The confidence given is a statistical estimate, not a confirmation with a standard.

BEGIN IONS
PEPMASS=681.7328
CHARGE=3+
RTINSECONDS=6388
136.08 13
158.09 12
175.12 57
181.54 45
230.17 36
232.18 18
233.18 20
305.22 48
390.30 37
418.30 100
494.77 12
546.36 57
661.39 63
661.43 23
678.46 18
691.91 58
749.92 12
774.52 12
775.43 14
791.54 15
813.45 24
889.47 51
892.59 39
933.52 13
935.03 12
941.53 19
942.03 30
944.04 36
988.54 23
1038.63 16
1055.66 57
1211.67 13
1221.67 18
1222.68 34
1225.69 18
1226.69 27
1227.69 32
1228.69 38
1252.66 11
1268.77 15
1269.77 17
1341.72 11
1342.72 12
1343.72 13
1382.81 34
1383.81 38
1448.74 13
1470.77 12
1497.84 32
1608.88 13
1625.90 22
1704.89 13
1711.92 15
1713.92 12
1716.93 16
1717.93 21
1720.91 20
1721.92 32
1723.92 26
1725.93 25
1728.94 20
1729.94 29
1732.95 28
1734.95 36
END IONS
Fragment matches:
mz,ion
418.30,b1+
661.39,b3+
691.91,y9++
175.12,y1+
546.36,b2+
1055.66,y6+
889.47,b5+
305.22,tag ion
892.59,y5+
1383.81,y9+ M+1
390.30,a1+
1382.81,y9+
1497.84,y10+
813.45,y11++
661.43,y3-NH3+
988.54,b6+
1625.90,y11+
678.46,y3+
1269.77,y8+ M+1
1038.63,y6-NH3+
1268.77,y8+
791.54,y4+
775.43,b4+
1608.88,y11-NH3+
136.08,imm(Y)
774.52,y4-NH3+
158.09,y1-NH3+
1252.66,b8+
Call: [+304.2071]-LQN[+0.9840]NNVYTIAK[+304.2071]R
ID confidence: 0.99
Close rivals: n/a
Elemental formula: C78[13C]14H153N21[15N]4O26
Mass error: -0.2 ppm
Backbone bonds with an ion: 10 of 11
Precursor neutral mass: 2042.177 Da
Stretches of unproven order: A10-K11

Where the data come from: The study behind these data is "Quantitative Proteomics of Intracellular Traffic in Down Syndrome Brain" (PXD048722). Biological source: Mus musculus. Sample details: strain: Ts65Dn x B6C3F1 offspring; material: cerebral cortex synaptic fraction; extract: Triton-insoluble synaptic fraction. Protein cleavage by trypsin. Measurements were performed with Orbitrap Fusion as the instrument.